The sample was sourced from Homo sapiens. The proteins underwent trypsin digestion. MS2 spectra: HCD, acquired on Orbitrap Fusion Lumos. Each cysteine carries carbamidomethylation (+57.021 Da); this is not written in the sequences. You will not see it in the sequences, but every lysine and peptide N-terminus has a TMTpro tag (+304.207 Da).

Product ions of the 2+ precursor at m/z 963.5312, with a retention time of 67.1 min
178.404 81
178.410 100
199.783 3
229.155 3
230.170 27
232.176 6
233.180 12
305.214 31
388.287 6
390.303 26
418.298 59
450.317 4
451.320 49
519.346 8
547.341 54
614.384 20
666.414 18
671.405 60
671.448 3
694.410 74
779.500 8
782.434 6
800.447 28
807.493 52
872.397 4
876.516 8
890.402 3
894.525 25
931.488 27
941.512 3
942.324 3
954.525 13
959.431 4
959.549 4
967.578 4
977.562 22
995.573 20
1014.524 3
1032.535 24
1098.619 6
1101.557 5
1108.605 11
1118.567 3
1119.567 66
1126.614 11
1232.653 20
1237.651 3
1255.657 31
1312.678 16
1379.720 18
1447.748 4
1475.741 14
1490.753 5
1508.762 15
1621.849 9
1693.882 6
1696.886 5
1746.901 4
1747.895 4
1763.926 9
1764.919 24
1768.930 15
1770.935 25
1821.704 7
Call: IEFISTMEGYK - 99%
Modifications: only the fixed ones | Elemental formula: C76[13C]14H142N14[15N]4O25S | Theoretical neutral mass: 1925.0465 Da | Error: +0.7 ppm | Matched intensity: 70% | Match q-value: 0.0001 | Protein: Gamma-glutamyl hydrolase (GGH, Q92820) | Protein's organism: Homo sapiens | Measured neutral mass: 1925.048 Da
Peaks accounted for: 694.410: b3 | 1119.567: y7 | 671.405: y3 | 418.298: b1 | 547.341: b2 | 807.493: b4 | 451.320: y1 | 305.214: whole tag | 1255.657: b8 | 800.447: y4 | 931.488: y5 | 390.303: a1 | 894.525: b5 | 1032.535: y6 | 977.562: b6-H2O | 995.573: b6 | 1232.653: y8 | 614.384: y2 | 666.414: a3 | 1379.720: y9 | 1312.678: b9 | 1508.762: y10 | 1475.741: b10 | 954.525: prec-H2O 2+ | 1126.614: b7 | 1108.605: b7-H2O | 779.500: a4 | 519.346: a2 | 876.516: b5-H2O | 782.434: y4-H2O | 1098.619: a7 | 1490.753: y10-H2O | 1101.557: y7-H2O | 967.578: a6 | 1447.748: a10 | 1014.524: y6-H2O | 1237.651: b8-H2O